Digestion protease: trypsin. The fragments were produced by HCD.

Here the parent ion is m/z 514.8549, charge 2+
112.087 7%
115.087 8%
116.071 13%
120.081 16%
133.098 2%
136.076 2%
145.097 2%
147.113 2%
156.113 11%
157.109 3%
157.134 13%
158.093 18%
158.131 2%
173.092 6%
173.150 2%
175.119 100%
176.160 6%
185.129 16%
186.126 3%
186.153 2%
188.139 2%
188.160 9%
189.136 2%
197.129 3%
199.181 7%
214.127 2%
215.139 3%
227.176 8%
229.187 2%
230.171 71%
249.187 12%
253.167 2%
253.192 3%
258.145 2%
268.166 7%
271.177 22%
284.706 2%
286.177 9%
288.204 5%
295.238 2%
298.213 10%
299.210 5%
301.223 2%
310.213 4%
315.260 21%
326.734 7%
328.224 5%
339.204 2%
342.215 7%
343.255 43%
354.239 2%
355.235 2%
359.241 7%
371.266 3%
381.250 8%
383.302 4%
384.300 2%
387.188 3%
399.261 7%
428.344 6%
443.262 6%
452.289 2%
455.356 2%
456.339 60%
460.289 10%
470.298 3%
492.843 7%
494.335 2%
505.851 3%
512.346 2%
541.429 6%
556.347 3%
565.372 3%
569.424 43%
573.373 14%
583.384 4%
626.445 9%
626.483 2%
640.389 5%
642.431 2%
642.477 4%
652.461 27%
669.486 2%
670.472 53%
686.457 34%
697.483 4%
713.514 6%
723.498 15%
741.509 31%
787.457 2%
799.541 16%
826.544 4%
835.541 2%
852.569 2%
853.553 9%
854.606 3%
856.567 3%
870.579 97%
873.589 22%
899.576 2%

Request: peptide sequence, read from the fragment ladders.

For precursor m/z 514.8549 and charge 2+: neutral mass 1027.695 Da.

y ladder, read from the C-terminal end, beginning with water plus a proton (19.018):
y1 175.119: +156.101 = R
y2 288.204: +113.085 = L/I
y3 359.241: +71.037 = A
y4 460.289: +101.048 = T
y5 573.373: +113.084 = L/I
y6 686.457: +113.084 = L/I
Mass difference, last y ion to MH+: 342.25 = L/I with the terminal +229.16

The b ions, taken from the N-terminus, build up from a proton (1.007):
b1 343.255: +342.248 = L/I with the terminal +229.16
b2 456.339: +113.084 = L/I
b3 569.424: +113.085 = L/I
b4 670.472: +101.048 = T
b5 741.509: +71.037 = A
From the last b ion to the whole peptide (MH+, less water): 269.18 = a gap that fits L/I + R (order open)

The assignment is [+229.1629]-LLITAIR, and calculation gives its mass as 1027.696 Da. Telling L from I takes more than these masses.

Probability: 0.99
What each peak is: {"immonium R-NH3": 112.087, "internal TA-CO": 145.097, "y1-H2O": 157.109, "internal AI-CO": 157.134, "y1-NH3": 158.093, "internal TA": 173.092, "y1": 175.119, "internal AI": 185.129, "internal IT-H2O": 197.129, "internal LI-CO": 199.181, "internal IT": 215.139, "internal LI": 227.176, "whole tag": 230.171, "internal ITA-H2O": 268.166, "y2-NH3": 271.177, "internal ITA": 286.177, "y2": 288.204, "internal LIT-H2O": 310.213, "a1": 315.260, "internal LIT": 328.224, "y3-NH3": 342.215, "b1": 343.255, "y3": 359.241, "internal LITA": 399.261, "a2": 428.344, "y4-NH3": 443.262, "b2": 456.339, "y4": 460.289, "parent-H2O++": 505.851, "a3": 541.429, "y5-NH3": 556.347, "b3": 569.424, "y5": 573.373, "a4": 642.477, "b4-H2O": 652.461, "b4": 670.472, "y6": 686.457, "a5": 713.514, "b5-H2O": 723.498, "b5": 741.509}